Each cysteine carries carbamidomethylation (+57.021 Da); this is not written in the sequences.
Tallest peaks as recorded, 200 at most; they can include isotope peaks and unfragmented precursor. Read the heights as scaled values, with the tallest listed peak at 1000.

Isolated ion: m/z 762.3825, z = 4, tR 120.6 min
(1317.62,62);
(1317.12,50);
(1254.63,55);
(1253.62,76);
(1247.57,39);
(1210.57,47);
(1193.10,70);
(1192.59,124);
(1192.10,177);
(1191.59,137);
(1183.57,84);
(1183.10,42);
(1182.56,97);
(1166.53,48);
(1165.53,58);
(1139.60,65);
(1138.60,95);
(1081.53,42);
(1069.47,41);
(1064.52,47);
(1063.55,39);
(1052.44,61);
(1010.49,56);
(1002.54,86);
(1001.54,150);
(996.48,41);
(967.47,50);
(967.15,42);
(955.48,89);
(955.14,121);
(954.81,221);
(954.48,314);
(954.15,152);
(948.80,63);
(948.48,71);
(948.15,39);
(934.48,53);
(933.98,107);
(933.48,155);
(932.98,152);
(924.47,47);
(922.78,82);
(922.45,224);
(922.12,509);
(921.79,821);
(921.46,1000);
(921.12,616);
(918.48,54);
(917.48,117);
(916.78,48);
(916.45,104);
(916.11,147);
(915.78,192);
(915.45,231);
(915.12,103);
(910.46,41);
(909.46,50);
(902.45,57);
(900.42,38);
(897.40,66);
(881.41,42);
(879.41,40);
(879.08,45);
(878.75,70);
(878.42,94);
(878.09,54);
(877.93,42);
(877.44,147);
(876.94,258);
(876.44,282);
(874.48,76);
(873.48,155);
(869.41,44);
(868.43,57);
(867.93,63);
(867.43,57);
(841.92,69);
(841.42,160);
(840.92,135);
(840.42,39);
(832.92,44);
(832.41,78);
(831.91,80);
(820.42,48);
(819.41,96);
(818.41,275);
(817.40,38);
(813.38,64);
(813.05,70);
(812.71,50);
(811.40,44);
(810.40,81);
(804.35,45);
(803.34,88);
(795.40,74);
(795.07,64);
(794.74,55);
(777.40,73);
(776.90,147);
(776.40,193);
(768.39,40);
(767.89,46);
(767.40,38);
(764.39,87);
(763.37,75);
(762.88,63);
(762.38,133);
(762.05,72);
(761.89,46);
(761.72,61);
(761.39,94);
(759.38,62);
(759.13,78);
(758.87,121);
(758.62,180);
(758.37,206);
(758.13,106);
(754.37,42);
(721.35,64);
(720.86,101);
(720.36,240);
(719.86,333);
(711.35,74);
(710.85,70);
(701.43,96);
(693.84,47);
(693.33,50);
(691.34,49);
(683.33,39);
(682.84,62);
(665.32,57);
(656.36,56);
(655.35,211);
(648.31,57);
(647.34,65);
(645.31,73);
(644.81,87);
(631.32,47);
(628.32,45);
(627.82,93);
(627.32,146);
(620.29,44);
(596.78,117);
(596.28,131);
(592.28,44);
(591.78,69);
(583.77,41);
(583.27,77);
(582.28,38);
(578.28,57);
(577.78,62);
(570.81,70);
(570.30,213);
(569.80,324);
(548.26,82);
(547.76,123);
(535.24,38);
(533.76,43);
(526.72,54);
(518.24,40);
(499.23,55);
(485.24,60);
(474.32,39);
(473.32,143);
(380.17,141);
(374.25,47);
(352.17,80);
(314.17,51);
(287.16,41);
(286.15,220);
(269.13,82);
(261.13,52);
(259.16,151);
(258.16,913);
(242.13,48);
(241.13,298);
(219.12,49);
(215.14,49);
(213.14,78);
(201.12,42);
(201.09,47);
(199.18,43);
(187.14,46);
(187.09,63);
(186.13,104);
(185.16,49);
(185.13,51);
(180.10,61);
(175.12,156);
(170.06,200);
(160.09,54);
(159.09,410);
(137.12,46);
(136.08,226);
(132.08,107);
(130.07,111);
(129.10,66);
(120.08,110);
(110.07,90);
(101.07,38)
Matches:
1. WVGGQHPCFIIAEIGQN(deam)HQGDLDVAKR (prob. 98%)
Modified residues: deamidation on N17; Protein: N-acetylneuraminate-9-phosphate synthase (NANS, Q9NR45); Organism: Homo sapiens; Precursor neutral mass: 3045.501 Da; Stretches of unproven order: G3-Q5, P7-F9, G20-D21, L22-D23, A25-K26
Fragment assignments:
y1 +R	175.12
y3 +AK	374.25
y4 +V	473.32
y6 +LD	701.43
y8 +GD	873.48
y9 +Q	1001.54
y10 +H	1138.60
y10^2	569.80
y11 +N(deam)	1253.62
y11^2	627.32
y12^2 +Q	691.34
y13^2 +G	719.86
y14^2 +I	776.40
y15^2 +E	840.92
y16^2 +A	876.44
y17^2 +I	932.98
y21^2	1191.59
y21^3	794.74
y22^3 +H	840.42
y25^3 +GGQ	921.12
y26^3 +V	954.15
b2 +WV	286.15
b6	665.32
b9 +PCF	1069.47
b9^2	535.24
b10 +I	1182.56
b10^2	591.78
y12-NH3^2	682.84
y13-H2O^2	710.85
y13-NH3^2	711.35
y14-H2O^2	767.40
y14-NH3^2	767.89
y15-H2O^2	831.91
y16-H2O^2	867.43
y17-NH3^2	924.47
b9-NH3	1052.44
b9-NH3^2	526.72
b10-NH3	1165.53
b10-NH3^2	583.27
a2	258.16
prec-NH3^4	758.13
prec^4	762.38
int. IA	185.13
int. AE	201.09
int. IAE	314.17
int. GGQH	380.17
int. PCFI	518.24
imm Q	101.07
imm H	110.07
imm F	120.08
imm W	159.09
imm W M+1	160.09
a2 M+1	259.16
b2 M+1	287.16
y4 M+1	474.32
y10^2 M+1	570.30
y10^2 M+2	570.81
b10-NH3^2 M+1	583.77
b10^2 M+1	592.28
y11^2 M+1	627.82
y11^2 M+2	628.32
y12-NH3^2 M+1	683.33
y13^2 M+1	720.36
y13^2 M+2	720.86
prec-NH3^4 M+1	758.37
prec-NH3^4 M+2	758.62
prec-NH3^4 M+3	758.87
y14-NH3^2 M+1	768.39
y14^2 M+1	776.90
y14^2 M+2	777.40
y21^3 M+1	795.07
y21^3 M+2	795.40
y15-H2O^2 M+1	832.41
y15-H2O^2 M+2	832.92
y15^2 M+1	841.42
y15^2 M+2	841.92
y16-H2O^2 M+1	867.93
y16-H2O^2 M+2	868.43
y8 M+1	874.48
y16^2 M+1	876.94
y16^2 M+2	877.44
y16^2 M+3	877.93
y25^3 M+1	921.46
y25^3 M+2	921.79
y25^3 M+3	922.12
y17^2 M+1	933.48
y17^2 M+2	933.98
y17^2 M+3	934.48
y26^3 M+1	954.48
y26^3 M+2	954.81
y26^3 M+3	955.14
y9 M+1	1002.54
y10 M+1	1139.60
b10-NH3 M+1	1166.53
b10 M+1	1183.57
y21^2 M+1	1192.10
y21^2 M+2	1192.59
y21^2 M+3	1193.10
y11 M+1	1254.63

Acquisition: Sample: Homo sapiens. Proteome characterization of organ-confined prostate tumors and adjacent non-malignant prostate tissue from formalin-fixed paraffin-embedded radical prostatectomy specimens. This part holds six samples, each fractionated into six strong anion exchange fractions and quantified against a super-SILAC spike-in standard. Experimental condition: material: prostate tissue, FFPE radical prostatectomy; extract: whole cell protein extract, FASP digest; method: super-SILAC spike-in, SAX fractionation, Q Exactive. Proteins were proteolysed with trypsin. Precursor fragmentation: HCD.